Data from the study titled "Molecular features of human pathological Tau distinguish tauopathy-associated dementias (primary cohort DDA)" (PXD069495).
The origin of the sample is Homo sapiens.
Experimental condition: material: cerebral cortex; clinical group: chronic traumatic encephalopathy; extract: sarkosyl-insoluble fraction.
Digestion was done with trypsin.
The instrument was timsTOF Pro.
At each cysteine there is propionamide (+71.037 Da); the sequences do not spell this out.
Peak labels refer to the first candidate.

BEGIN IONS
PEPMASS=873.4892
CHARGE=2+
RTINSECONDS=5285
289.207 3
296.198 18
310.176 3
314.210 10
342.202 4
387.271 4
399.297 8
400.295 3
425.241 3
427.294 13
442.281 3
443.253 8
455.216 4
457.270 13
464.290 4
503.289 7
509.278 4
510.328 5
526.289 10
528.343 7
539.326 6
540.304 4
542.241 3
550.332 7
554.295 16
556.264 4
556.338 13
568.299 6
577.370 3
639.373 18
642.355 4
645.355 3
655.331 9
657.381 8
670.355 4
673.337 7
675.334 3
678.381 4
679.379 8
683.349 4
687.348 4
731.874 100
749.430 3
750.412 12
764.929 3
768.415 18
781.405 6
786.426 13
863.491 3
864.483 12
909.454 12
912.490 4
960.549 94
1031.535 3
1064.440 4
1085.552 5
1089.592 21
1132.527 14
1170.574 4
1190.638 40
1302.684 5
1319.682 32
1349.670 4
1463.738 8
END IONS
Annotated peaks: 387.271 [y(3) +VIR] | 550.332 [y(4) +Y] | 679.379 [y(5) +E] | 750.412 [y(6) +A] | 863.491 [y(7) +L] | 960.549 [y(8) +P] | 1089.592 [y(9) +E] | 1190.638 [y(10) +T] | 1319.682 [y(11) +E] | 314.210 [b(3) +VTL] | 427.294 [b(4) +I] | 556.338 [b(5) +E] | 657.381 [b(6) +T] | 786.426 [b(7) +E] | 764.929 [y(13)-NH3^2] | 296.198 [b(3)-H2O] | 639.373 [b(6)-H2O] | 768.415 [b(7)-H2O] | 399.297 [a(4)] | 864.483 [precursor-H2O^2]
Candidates:
1) VTLIETEPLAEYVIR | 99%
Chemical formula: C80H132N18O25
Monoisotopic mass: 1744.9611 Da
Mass error: +1.6 ppm
Matched intensity: 51%
Bonds covered: 10 of 14
Measured neutral mass: 1744.964 Da
Stretches of unproven order: V1-L3, V13-R15